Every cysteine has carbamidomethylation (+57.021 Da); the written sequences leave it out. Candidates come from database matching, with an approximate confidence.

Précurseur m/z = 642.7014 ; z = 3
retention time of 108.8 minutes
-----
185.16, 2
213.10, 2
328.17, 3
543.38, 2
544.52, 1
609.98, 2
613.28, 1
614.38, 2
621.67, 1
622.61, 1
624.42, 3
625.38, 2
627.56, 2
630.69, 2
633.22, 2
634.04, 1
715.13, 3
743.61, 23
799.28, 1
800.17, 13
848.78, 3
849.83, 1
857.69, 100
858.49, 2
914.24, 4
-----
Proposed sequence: VIDLGNNITIKDVEAAIK
ID confidence: probable
Chemical formula: C85H148N22O28 | Monoisotopic mass: 1925.0833 Da | Precursor mass error: -0.5 ppm | Share of listed intensity explained: 82% | Bonds covered: 5 of 17 | Protein: PhoH-like protein (phoH, A0A0H3KCZ9) | Protein's organism: Staphylococcus aureus
Matched peaks: 328.17 [b3]; 715.13 [y13++]; 743.61 [y14++]; 800.17 [y15++]; 857.69 [y16++]; 914.24 [y17++]

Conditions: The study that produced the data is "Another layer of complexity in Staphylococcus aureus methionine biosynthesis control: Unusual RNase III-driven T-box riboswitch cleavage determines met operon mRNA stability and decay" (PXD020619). Species sampled: Staphylococcus aureus subsp. aureus str. Newman. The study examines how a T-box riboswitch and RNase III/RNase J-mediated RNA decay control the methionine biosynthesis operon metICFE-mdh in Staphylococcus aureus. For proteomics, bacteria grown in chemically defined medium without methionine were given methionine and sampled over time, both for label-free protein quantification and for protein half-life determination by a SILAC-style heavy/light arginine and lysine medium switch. Sample details: strain: Newman; material: cells; medium: chemically defined medium without methionine; treatment: methionine addition after methionine deprivation; dose: 10 mM methionine; time: 60 min after methionine addition; method: Orbitrap Elite, label-free. The protease here was trypsin. Fragmentation was carried out by CID. The fragment scans are low resolution (about ±0.5 m/z).